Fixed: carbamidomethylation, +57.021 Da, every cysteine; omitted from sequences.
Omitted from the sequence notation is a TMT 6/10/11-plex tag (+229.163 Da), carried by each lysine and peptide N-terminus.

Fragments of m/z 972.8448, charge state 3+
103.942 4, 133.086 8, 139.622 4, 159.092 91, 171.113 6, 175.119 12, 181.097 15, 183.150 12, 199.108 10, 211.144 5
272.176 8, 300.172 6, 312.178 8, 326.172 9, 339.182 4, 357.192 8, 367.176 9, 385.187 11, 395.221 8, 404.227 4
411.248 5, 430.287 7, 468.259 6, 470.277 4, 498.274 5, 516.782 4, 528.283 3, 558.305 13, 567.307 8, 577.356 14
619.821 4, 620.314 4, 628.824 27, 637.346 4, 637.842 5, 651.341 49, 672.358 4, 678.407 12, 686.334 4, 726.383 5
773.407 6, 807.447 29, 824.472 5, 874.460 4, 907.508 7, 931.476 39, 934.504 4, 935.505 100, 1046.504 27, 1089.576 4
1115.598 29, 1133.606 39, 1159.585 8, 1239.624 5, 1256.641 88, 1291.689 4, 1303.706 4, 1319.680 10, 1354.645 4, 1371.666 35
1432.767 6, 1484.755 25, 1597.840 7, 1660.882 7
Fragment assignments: 935.505 (b6); 159.092 (imm(W)); 1256.641 (y11); 931.476 (y8); 1133.606 (b8); 1371.666 (y12); 807.447 (b5); 1115.598 (b8-H2O); 1046.504 (y9); 628.824 (y11(2+)); 1484.755 (y13); 181.097 (int(PT-H2O)); 577.356 (b3); 183.150 (int(PI-CO)); 678.407 (b4); 175.119 (y1); 385.187 (int(PTW)); 199.108 (int(PT)); 1319.680 (b9); 326.172 (int(IDP)); 367.176 (int(PTW-H2O)); 312.178 (y2); 1159.585 (y10); 272.176 (int(WI-CO)); 907.508 (a6); 1660.882 (b12); 430.287 (b2); 1597.840 (y14); 171.113 (int(PT-CO)); 773.407 (y6); 1432.767 (b10); 300.172 (int(WI)); 498.274 (int(PTWI)); 1239.624 (y11-NH3); 211.144 (int(PI)); 726.383 (int(PTWIID)); 411.248 (y3); 672.358 (y5); 874.460 (y7); 619.821 (y11-H2O(2+)); 686.334 (y12(2+)); 1291.689 (a9); 1354.645 (y12-NH3); 620.314 (y11-NH3(2+)); 528.283 (int(WIID))
Top candidate: TVFTEQPTWIIDPIDGTTNFVHR
Certainty: confident
PTMs: only the fixed ones
Elemental formula: C131[13C]4H203N32[15N]O39
Theoretical neutral mass: 2915.5020 Da
Error: +3.6 ppm
Matched intensity: 84%
Bond coverage: 19 of 22
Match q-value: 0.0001
Source protein: Inositol monophosphatase 1 (Impa1, P97697)
Location: 79-101
Protein's organism: Rattus norvegicus
Residues whose order the peaks leave open: T1-V2, P7-T8, N19-F20

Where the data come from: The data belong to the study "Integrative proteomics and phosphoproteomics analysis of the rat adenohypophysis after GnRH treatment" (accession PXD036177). The sample under study is from Rattus norvegicus. The sample: material: adenohypophysis; multiplexed conditions: negative control and GnRH (gonadorelin) treated. The enzyme used for digestion was trypsin. Instrument: Q Exactive HF; fragmentation: HCD.